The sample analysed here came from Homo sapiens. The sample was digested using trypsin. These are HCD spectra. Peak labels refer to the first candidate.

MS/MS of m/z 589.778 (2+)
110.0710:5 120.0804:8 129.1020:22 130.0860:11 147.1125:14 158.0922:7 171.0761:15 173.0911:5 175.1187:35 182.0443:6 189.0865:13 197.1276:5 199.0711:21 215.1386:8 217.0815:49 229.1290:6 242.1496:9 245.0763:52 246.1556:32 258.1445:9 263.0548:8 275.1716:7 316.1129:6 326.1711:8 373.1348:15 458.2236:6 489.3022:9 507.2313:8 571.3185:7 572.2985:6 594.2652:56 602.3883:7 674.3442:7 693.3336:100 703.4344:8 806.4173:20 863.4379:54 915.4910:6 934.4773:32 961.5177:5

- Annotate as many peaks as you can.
  y1 +R	175.1187
y2 +A	246.1556
y4 +C(cam)T	507.2313
y5 +S	594.2652
y6 +V	693.3336
y7 +I	806.4173
y8 +G	863.4379
y9 +A	934.4773
b2 +N(deam)E	245.0763
b3 +A	316.1129
b4 +G	373.1348
y1-17	158.0922
y2-17	229.1290
a2	217.0815
int TA	173.0911
int AGI	242.1496

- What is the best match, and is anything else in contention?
  N(deam)EAGIVSC(cam)TAR
Confidence: 0.99

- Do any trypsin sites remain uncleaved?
  Missed cleavages: none.